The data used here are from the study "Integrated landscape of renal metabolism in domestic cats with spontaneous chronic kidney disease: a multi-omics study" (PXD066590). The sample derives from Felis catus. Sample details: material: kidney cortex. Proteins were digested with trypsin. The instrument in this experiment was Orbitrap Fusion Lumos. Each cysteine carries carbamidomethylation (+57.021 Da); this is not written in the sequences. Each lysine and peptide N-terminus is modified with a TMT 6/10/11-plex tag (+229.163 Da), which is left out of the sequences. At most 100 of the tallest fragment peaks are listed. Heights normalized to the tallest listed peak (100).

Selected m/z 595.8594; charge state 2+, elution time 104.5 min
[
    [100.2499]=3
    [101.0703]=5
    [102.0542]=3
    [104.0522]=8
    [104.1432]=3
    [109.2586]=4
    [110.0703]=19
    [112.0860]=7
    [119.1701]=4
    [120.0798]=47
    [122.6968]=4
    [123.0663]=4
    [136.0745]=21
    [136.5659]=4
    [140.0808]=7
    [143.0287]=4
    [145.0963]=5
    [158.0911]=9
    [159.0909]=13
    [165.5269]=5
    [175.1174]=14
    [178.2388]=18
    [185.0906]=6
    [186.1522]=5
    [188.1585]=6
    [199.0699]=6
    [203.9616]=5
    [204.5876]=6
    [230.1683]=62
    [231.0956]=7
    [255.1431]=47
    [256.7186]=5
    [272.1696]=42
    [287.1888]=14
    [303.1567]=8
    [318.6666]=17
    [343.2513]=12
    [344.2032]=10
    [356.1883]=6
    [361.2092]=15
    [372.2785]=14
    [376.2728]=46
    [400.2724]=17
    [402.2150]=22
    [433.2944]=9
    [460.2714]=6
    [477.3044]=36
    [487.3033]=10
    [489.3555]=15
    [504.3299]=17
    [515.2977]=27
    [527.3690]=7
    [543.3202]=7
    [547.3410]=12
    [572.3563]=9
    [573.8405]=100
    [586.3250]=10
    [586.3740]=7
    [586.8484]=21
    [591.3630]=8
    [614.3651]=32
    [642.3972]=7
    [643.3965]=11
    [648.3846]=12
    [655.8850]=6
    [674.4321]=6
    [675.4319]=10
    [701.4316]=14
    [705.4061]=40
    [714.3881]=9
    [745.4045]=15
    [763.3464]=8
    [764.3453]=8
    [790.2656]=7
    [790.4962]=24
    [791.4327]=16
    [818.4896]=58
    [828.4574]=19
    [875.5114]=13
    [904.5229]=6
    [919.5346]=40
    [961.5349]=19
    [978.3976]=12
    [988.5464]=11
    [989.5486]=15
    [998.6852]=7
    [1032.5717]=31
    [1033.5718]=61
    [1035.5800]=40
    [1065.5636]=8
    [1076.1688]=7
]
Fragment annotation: intact tag = 230.17; b6 = 818.49; y2-NH3 = 255.14; imm. F = 120.08; y2 = 272.17; b7 = 919.53; b5 = 705.41; a6 = 790.50; parent-H2O^2 = 586.85; b2 = 400.27; y7 = 791.43; a2 = 372.28; b1 = 287.19; y1 = 175.12; b3 = 547.34; b4 = 648.38; y1-NH3 = 158.09; imm. R-NH3 = 112.09; y5 = 543.32; y8 = 904.52; y3-NH3 = 356.19
Candidate: GLFTGLTPR, probability 99%
PTMs: only the fixed ones
Elemental formula: C52[13C]4H92N13[15N]O14
Intensity explained: 35%
Cleavages seen: 8 of 8
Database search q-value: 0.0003
From protein: Mitochondrial carrier 2 (MTCH2, A0ABI7YAP6)
Taxon: Felis catus
Observed mass: 1189.704 Da
Stretches of unproven order: none